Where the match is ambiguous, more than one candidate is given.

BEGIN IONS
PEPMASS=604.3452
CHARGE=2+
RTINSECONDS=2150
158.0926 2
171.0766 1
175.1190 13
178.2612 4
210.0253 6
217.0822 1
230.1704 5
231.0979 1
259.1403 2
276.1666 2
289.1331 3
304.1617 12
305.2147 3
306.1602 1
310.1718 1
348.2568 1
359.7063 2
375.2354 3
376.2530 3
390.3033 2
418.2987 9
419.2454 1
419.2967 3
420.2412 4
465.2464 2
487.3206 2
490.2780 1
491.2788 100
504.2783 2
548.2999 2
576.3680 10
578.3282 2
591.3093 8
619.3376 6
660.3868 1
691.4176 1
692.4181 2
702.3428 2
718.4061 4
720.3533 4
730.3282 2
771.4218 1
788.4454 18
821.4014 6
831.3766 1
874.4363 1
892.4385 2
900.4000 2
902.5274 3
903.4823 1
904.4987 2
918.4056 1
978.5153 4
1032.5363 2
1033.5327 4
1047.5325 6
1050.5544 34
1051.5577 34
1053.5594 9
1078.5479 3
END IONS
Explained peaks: y1 (175.1190) | y2 (306.1602) | y3 (419.2454) | y4 (490.2780) | y6 (660.3868) | y7 (788.4454) | b1 (420.2412) | b2 (548.2999) | b3 (619.3376) | b4 (718.4061) | b6 (902.5274) | y1-NH3 (158.0926) | y2-NH3 (289.1331) | intact tag (305.2147)
Sequences that fit:
1) (tmtpro)-DQAVAIMR: 0.99
PTMs: a TMTpro tag on the N-terminus | Molecular formula: C45[13C]7H91N13[15N]2O15S | Calculated monoisotopic mass: 1206.6715 Da | Mass error: +3.6 ppm | Backbone bonds with an ion: 7 of 7 | Species: Mus musculus

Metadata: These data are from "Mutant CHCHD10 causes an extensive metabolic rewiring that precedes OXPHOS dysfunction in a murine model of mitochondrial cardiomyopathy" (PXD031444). The biological source of the sample is Mus musculus. Sample details: material: heart. The peptides come from proteins digested with trypsin. Instrument: Orbitrap Fusion Lumos (fragmentation by HCD).